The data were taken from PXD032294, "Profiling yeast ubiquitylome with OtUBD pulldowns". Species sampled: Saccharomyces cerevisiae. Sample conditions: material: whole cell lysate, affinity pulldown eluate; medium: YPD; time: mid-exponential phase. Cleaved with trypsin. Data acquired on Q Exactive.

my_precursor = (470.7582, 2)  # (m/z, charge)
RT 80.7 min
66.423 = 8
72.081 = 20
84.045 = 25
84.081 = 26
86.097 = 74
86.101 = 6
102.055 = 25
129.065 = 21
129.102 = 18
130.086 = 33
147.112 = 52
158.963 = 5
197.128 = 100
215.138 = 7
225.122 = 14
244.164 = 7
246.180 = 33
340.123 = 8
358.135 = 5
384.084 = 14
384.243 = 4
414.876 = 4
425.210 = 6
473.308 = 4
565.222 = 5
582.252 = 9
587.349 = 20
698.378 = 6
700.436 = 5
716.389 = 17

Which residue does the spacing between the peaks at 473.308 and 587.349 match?
The step is 114.041; asparagine (N) has residue mass 114.043 and matches it.

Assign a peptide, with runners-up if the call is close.
[-17.0265]-QIENNIVK
How sure: 99%

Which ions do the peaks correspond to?
imm(V) (72.081); a1 (84.045); imm(K-NH3) (84.081); imm(L/I) (86.097); imm(E) (102.055); y1-H2O (129.102); y1-NH3 (130.086); y1 (147.112); a2 (197.128); b2 (225.122); y2 (246.180); internal ENN-H2O (340.123); internal ENN (358.135); y4 (473.308); b5-NH3 (565.222); b5 (582.252); y5 (587.349); y6-H2O (698.378); y6 (716.389)

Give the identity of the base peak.
m/z 197.128: a2, the first 2 residues (QI), charge 1+, minus CO.

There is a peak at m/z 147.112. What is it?
m/z 147.112, ion y1, the last residue (K), charge 1+.

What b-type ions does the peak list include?
b2 and b5.

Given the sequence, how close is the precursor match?
Taking 470.7585 as the calculated m/z, the error equals -0.7 ppm.